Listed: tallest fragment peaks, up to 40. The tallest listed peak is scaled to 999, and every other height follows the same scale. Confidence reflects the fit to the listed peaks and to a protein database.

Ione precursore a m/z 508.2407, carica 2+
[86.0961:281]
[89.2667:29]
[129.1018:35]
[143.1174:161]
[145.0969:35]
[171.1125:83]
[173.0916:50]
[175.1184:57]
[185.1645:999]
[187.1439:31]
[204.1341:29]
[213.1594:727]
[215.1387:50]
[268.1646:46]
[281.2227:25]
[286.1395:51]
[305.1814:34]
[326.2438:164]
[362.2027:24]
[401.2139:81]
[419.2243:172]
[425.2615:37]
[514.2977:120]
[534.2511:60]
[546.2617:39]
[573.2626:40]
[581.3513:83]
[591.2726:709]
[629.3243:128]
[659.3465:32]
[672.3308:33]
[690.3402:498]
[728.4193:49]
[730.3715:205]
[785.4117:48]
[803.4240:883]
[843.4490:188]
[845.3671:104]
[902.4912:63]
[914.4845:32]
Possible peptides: {"AVGTYDFDK": "60%"}
Observed mass: 1014.467 Da
Explained peaks: 143.1174 a2+, 845.3671 y7+, 171.1125 b2+, 129.1018 y1-H2O+
Apparently also in the isolation window: ATLTDLPER (2+), giving 173.0916 b2+, 175.1184 y1+, 401.2139 y3+, 514.2977 y4+, 629.3243 y5+, 730.3715 y6+

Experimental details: Recorded for this sample: organism: Saccharomyces cerevisiae. Protease used: trypsin. Fragmented using HCD.